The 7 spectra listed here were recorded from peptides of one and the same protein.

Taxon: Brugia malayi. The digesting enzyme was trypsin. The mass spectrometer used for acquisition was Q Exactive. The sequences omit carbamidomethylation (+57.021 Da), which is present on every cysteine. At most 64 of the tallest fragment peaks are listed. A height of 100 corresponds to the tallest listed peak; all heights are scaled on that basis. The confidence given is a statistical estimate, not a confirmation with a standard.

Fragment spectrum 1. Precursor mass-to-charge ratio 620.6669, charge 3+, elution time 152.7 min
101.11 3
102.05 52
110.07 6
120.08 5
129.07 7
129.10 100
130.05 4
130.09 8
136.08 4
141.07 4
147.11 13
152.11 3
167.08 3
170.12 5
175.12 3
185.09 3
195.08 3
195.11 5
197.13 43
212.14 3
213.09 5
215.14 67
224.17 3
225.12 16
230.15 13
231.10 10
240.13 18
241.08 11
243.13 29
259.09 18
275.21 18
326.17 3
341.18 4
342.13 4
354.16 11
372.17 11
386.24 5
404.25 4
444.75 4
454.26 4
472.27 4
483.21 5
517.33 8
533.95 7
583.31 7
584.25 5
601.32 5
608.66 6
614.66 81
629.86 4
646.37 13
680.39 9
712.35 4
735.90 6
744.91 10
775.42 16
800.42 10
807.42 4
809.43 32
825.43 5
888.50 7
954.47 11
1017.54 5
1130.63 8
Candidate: ELEETKLEIEELEKK
Probability correct: 0.99
Annotation: 101.11: Imm-K | 102.05: a1 | 129.10: y1-H2O | 130.09: y1-NH3 | 147.11: y1 | 212.14: internal TK-H2O | 213.09: internal ET-H2O | 215.14: a2 | 225.12: b2-H2O | 230.15: internal TK | 231.10: internal ET | 241.08: internal EE-H2O | 243.13: b2 | 259.09: internal EE | 275.21: y2 | 354.16: b3-H2O | 372.17: b3 | 386.24: y3-H2O | 404.25: y3 | 444.75: y7 2+ | 472.27: internal ETKL | 483.21: b4-H2O | 517.33: y4 | 584.25: b5-H2O | 614.66: p-H2O 3+ | 629.86: y10 2+ | 646.37: y5 | 680.39: y11 2+ | 712.35: b6-H2O | 735.90: y12-H2O 2+ | 744.91: y12 2+ | 775.42: y6 | 800.42: y13-H2O 2+ | 809.43: y13 2+ | 825.43: b7-H2O | 888.50: y7 | 954.47: b8-H2O | 1017.54: y8 | 1130.63: y9

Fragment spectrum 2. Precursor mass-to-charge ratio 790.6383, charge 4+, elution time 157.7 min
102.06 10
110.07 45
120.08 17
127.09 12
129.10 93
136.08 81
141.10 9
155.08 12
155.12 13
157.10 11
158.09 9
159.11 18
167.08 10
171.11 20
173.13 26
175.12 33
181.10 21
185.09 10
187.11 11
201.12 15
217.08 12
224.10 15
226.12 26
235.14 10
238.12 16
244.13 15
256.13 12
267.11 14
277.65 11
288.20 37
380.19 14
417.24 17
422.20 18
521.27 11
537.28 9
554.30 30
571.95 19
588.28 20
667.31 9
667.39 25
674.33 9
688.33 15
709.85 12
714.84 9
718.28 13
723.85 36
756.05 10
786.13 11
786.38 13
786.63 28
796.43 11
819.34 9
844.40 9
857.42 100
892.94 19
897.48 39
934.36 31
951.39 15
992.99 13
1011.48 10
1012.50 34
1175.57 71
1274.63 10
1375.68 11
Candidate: KDESEETDKISLAPSGPTVYDTEIHEIR
Probability correct: 0.99
Annotation: 102.06: Imm-E | 110.07: Imm-H | 127.09: internal GP-CO | 136.08: Imm-Y | 155.08: internal GP | 157.10: internal PS-CO | 158.09: y1-NH3 | 167.08: internal PS-H2O | 173.13: internal IS-CO | 175.12: y1 | 185.09: internal PS | 201.12: internal IS | 217.08: internal ES | 226.12: b2-H2O | 238.12: internal APS-H2O | 244.13: b2 | 256.13: internal APS | 267.11: internal HE | 277.65: y4 2+ | 288.20: y2 | 380.19: internal EIH | 417.24: y3 | 537.28: y4-NH3 | 554.30: y4 | 571.95: y15 3+ | 667.39: y5 | 688.33: b12 2+ | 714.84: b13-H2O 2+ | 718.28: b6 | 723.85: b13 2+ | 786.13: p-H2O 4+ | 786.38: p-NH3 4+ | 786.63: p-NH3 4+ iso1 | 796.43: y6 | 819.34: b7 | 844.40: b16 2+ | 857.42: y15 2+ | 897.48: y7 | 934.36: b8 | 992.99: b19 2+ | 1012.50: y8 | 1274.63: y10

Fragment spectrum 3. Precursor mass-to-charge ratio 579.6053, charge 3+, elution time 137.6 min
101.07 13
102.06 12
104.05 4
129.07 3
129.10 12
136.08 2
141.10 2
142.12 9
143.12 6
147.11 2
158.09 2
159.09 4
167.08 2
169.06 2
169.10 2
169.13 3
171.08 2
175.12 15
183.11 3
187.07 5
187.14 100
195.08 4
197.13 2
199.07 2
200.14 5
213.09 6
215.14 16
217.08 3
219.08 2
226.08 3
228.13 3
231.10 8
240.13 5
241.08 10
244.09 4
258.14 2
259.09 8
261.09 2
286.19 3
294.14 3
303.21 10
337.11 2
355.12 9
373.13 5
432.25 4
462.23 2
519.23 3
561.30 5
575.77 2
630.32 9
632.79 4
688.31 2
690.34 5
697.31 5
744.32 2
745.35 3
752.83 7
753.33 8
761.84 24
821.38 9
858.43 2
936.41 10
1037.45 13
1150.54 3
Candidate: TIEENLTDMEEEKR
Probability correct: 0.99
Annotation: 102.06: Imm-E | 104.05: Imm-M | 158.09: y1-NH3 | 175.12: y1 | 187.14: a2 | 197.13: b2-H2O | 199.07: internal TD-H2O | 200.14: internal NL-CO | 215.14: b2 | 217.08: internal TD | 226.08: internal EN-H2O | 228.13: internal NL | 231.10: internal EE-CO | 240.13: internal EK-H2O | 241.08: internal EE-H2O | 244.09: internal EN | 258.14: internal EK | 259.09: internal EE | 261.09: internal ME | 286.19: y2-NH3 | 303.21: y2 | 355.12: internal EEN-H2O | 373.13: internal EEN | 432.25: y3 | 519.23: y8 2+ | 561.30: y4 | 575.77: y9 2+ | 632.79: y10 2+ | 688.31: y11-H2O 2+ | 690.34: y5 | 697.31: y11 2+ | 752.83: y12-H2O 2+ | 753.33: y12-H2O 2+ iso1 | 761.84: y12 2+ | 821.38: y6 | 936.41: y7 | 1037.45: y8 | 1150.54: y9

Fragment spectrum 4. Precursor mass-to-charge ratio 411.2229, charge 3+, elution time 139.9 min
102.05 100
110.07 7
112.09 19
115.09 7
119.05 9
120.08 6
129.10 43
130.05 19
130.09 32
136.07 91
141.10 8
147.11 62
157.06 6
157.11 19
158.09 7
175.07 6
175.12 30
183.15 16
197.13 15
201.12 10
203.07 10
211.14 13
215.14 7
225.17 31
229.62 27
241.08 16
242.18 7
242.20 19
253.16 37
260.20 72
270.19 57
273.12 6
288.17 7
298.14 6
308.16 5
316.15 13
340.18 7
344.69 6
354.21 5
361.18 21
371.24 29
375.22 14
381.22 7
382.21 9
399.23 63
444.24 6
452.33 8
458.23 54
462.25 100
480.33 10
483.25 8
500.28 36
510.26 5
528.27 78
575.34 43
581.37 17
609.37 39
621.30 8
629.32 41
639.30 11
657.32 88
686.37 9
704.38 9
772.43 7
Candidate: RLEEEISDLK
Probability correct: 0.99
Annotation: 102.05: Imm-E | 112.09: Imm-R-NH3 | 129.10: y1-H2O | 130.09: y1-NH3 | 147.11: y1 | 175.07: internal SD-CO | 201.12: internal IS | 203.07: internal SD | 242.18: y2-H2O | 242.20: a2 | 253.16: b2-NH3 | 260.20: y2 | 270.19: b2 | 288.17: y5 2+ | 298.14: internal ISD-H2O | 316.15: internal ISD | 371.24: a3 | 375.22: y3 | 381.22: b3-H2O | 382.21: b3-NH3 | 399.23: b3 | 444.24: y4-H2O | 462.25: y4 | 500.28: a4 | 510.26: b4-H2O | 528.27: b4 | 575.34: y5 | 629.32: a5 | 639.30: b5-H2O | 657.32: b5 | 686.37: y6-H2O | 704.38: y6
Probable co-eluting peptide: IRPLEYPADR (3+, m/z 410.56): 175.12: y1 | 361.18: y3 | 458.23: y4 | 480.33: b4 | 609.37: b5 | 621.30: y5 | 772.43: b6

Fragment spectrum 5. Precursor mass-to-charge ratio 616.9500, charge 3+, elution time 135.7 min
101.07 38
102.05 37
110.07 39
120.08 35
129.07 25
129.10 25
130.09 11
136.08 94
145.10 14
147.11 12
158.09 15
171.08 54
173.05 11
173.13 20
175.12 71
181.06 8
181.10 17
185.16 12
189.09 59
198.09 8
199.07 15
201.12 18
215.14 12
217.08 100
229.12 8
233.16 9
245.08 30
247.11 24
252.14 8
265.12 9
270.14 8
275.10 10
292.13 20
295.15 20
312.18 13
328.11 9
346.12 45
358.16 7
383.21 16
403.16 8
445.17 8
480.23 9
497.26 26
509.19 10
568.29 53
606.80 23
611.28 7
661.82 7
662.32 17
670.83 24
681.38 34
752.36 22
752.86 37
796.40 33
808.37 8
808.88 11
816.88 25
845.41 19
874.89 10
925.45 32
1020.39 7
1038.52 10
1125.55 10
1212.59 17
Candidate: TDEYQSSLEDLANAHR
Probability correct: 0.99
Annotation: 101.07: Imm-Q | 102.05: Imm-E | 110.07: Imm-H | 136.08: Imm-Y | 158.09: y1-NH3 | 173.13: internal SL-CO | 175.12: y1 | 189.09: a2 | 199.07: b2-H2O | 201.12: internal SL | 217.08: b2 | 229.12: internal DL | 245.08: internal DE | 292.13: internal YQ | 295.15: y2-NH3 | 312.18: y2 | 328.11: b3-H2O | 346.12: b3 | 358.16: internal LED | 383.21: y3 | 480.23: y4-NH3 | 497.26: y4 | 509.19: b4 | 568.29: y5 | 606.80: y11 2+ | 611.28: p-NH3 3+ | 661.82: y12-H2O 2+ | 662.32: y12-NH3 2+ | 670.83: y12 2+ | 681.38: y6 | 752.36: y13 2+ | 752.86: y13 2+ iso1 | 796.40: y7 | 808.37: y14-NH3 2+ | 808.88: y14-NH3 2+ iso1 | 816.88: y14 2+ | 925.45: y8 | 1038.52: y9 | 1125.55: y10 | 1212.59: y11

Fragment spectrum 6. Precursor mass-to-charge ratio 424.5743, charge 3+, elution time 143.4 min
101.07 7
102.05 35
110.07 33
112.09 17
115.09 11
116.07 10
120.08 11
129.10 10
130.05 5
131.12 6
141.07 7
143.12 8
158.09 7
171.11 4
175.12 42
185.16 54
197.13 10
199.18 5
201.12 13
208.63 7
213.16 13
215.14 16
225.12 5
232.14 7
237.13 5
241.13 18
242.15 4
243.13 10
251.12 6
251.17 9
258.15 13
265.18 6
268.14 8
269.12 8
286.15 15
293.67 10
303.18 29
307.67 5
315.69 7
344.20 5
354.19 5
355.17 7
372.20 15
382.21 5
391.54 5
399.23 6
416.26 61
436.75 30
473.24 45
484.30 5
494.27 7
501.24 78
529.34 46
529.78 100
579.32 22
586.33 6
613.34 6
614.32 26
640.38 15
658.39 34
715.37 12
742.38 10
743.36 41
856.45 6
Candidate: TRNELEILQR
Probability correct: 0.99
Annotation: 101.07: Imm-Q | 102.05: Imm-E | 112.09: Imm-R-NH3 | 158.09: y1-NH3 | 175.12: y1 | 208.63: y3 2+ | 215.14: internal EL-CO | 225.12: internal EL-H2O | 241.13: b2-NH3 | 242.15: internal LQ | 243.13: internal EL | 251.12: b4 2+ | 258.15: b2 | 265.18: y4 2+ | 286.15: y2-NH3 | 303.18: y2 | 307.67: b5 2+ | 344.20: a3 | 354.19: b3-H2O | 355.17: b3-NH3 | 372.20: b3 | 399.23: y3-NH3 | 416.26: y3 | 473.24: a4 | 501.24: b4 | 529.34: y4 | 586.33: a5 | 614.32: b5 | 640.38: y5-H2O | 658.39: y5 | 715.37: a6 | 743.36: b6 | 856.45: b7

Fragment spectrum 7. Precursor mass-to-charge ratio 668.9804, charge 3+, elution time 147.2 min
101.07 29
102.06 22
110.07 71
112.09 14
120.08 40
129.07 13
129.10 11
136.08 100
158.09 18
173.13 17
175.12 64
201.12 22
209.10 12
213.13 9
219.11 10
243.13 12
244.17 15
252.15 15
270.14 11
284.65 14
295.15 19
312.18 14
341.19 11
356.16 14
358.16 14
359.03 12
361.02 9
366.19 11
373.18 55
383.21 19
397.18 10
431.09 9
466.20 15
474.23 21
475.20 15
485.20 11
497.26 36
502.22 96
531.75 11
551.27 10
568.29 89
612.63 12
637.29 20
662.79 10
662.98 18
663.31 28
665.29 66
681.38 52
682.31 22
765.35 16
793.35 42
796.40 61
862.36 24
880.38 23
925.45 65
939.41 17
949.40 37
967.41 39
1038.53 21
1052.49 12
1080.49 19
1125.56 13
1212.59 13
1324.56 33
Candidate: RTDEYQSSLEDLANAHR
Probability correct: 0.90
Annotation: 101.07: Imm-Q | 102.06: Imm-E | 110.07: Imm-H | 112.09: Imm-R-NH3 | 136.08: Imm-Y | 158.09: y1-NH3 | 173.13: internal SL-CO | 175.12: y1 | 201.12: internal SL | 209.10: internal AH | 243.13: internal LE | 284.65: y5 2+ | 295.15: y2-NH3 | 312.18: y2 | 341.19: y6 2+ | 356.16: b3-NH3 | 358.16: internal LED | 366.19: y3-NH3 | 373.18: b3 | 383.21: y3 | 397.18: b6 2+ | 474.23: a4 | 475.20: b8-H2O 2+ | 485.20: b4-NH3 | 497.26: y4 | 502.22: b4 | 531.75: b9-H2O 2+ | 551.27: y5-NH3 | 568.29: y5 | 637.29: a5 | 662.79: b11 2+ | 662.98: p-H2O 3+ | 663.31: p-NH3 3+ | 665.29: b5 | 681.38: y6 | 765.35: a6 | 793.35: b6 | 796.40: y7 | 862.36: b7-H2O | 880.38: b7 | 925.45: y8 | 939.41: a8 | 949.40: b8-H2O | 967.41: b8 | 1038.53: y9 | 1052.49: a9 | 1080.49: b9 | 1125.56: y10 | 1212.59: y11 | 1324.56: b11

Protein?
Major antigen (Bma-lfi-1.2, A0A4E9EQ38).